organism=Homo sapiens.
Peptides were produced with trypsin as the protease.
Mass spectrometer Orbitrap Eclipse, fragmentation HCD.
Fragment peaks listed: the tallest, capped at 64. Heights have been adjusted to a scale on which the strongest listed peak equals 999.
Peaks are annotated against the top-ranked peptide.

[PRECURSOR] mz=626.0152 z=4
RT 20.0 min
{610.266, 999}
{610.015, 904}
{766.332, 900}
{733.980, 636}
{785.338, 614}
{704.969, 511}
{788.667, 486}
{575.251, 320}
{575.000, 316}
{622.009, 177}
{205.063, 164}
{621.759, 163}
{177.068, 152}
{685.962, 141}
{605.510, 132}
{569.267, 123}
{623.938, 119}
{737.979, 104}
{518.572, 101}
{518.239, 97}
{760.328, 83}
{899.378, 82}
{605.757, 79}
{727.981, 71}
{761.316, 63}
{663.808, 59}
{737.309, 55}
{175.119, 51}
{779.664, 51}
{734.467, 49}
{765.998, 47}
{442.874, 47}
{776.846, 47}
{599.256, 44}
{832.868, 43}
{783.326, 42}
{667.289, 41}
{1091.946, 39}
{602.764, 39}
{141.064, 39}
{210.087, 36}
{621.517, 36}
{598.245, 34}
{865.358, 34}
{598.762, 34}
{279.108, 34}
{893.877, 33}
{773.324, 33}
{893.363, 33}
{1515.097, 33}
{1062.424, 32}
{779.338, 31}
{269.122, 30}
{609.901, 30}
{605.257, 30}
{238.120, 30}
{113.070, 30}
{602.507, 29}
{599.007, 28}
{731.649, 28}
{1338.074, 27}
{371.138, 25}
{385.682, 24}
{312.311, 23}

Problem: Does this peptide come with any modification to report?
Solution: Yes. Mods: oxidation on M1.

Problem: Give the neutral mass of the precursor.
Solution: Multiplying (m/z − 1.00728) by 4 gives a neutral mass of 2500.032 Da.

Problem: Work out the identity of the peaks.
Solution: 175.119 (y1 +R), 569.267 (y5), 899.378 (y8 +SQD), 663.808 (y11 2+ +RRD), 442.874 (y11 3+), 518.239 (y13 3+ +PE), 623.938 (y16 3+ +GME), 685.962 (y18 3+ +GE), 704.969 (y19 3+ +G), 733.980 (y20 3+ +S), 766.332 (y21 3+ +P), 575.000 (y21 4+), 785.338 (y22 3+ +G), 205.063 (b2 +M[Oxidation]G), 832.868 (y14-NH3 2+), 1091.946 (y20-NH3 2+), 141.064 (b2-CH4SO), 238.120 (b3-CH4SO), 371.138 (b4-H2O), 177.068 (a2), 610.015 (precursor-CH4SO 4+), 621.517 (precursor-H2O 4+), 621.759 (precursor-NH3 4+), 518.572 (y13 3+ iso1), 575.251 (y21 4+ iso1), 610.266 (precursor-CH4SO 4+ iso1), 622.009 (precursor-NH3 4+ iso1)

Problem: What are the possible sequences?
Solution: M[Oxidation]GPSGGEGMEPERRDSQDGSSYR (prob. 98%)